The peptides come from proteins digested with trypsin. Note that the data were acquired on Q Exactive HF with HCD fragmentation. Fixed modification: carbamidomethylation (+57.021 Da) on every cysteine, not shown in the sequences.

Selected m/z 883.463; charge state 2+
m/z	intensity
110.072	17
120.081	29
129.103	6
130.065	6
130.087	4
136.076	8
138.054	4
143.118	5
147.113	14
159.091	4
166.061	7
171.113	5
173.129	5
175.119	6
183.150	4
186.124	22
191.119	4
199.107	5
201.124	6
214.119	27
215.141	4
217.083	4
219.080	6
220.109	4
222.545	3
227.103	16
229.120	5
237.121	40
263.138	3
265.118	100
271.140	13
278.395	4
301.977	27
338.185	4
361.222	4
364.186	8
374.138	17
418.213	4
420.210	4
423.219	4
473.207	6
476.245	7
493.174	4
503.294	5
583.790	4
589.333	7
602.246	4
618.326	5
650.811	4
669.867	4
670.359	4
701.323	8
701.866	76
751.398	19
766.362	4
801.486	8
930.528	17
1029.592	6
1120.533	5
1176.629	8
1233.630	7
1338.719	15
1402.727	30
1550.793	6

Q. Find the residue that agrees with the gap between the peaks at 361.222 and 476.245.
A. A gap of 115.023 fits aspartate (D), residue mass 115.027.

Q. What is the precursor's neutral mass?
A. Result 1764.911 Da; calc: (m/z − 1.00728) × 2.

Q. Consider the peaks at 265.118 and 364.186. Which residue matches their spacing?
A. Observed 99.068, residue mass 99.068, matched to valine (V).

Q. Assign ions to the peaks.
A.
136.076 imm(Y)
175.119 y1+
199.107 internal PE-CO
201.124 internal VE-CO
227.103 internal PE
229.120 internal VE
237.121 a2+
263.138 internal YV
265.118 b2+
361.222 y3+
364.186 b3+
374.138 internal PEM[Oxidation]
473.207 internal VPEM[Oxidation]
476.245 y4+
589.333 y5+
602.246 internal PEM[Oxidation]VE
669.867 y12-CH4SO++
701.866 y12++
751.398 y13++
801.486 y7+
930.528 y8+
1029.592 y9+
1176.629 y10+
1338.719 y12-CH4SO+
1402.727 y12+

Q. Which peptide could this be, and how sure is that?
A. TYVPEM[Oxidation]VEVLIDSVR
Estimated probability: 0.90

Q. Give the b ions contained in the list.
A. b2 and b3.

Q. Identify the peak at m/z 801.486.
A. The peak at m/z 801.486 is the ion y7+, which here means the last 7 residues (VLIDSVR), charge 1+.

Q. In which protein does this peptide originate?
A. Probable mitochondrial-processing peptidase subunit alpha-1, mitochondrial (MPPalpha1, Q9ZU25), residues 168 to 182 (shared; other genes: 5).

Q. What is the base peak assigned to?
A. m/z 265.118 is assigned as b2+, that is, the first 2 residues (TY), charge 1+.